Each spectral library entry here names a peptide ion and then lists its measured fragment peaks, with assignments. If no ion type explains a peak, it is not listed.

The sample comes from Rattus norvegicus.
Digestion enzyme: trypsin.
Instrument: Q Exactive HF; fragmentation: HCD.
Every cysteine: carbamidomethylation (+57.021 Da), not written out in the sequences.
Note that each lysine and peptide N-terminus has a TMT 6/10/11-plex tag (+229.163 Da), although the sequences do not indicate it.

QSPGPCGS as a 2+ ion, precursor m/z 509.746
101.072 12 immonium Q
106.050 11 y(1)
145.061 14 y(2)-H2O
163.072 10 y(2)
230.170 44 tag ion
358.228 15 b(1)
417.267 6 a(2)
420.157 7 y(4)
445.264 32 b(2)
574.236 7 y(6)
599.337 100 b(4)
828.425 5 a(6)
856.419 8 b(6)
Chance of being right: 95%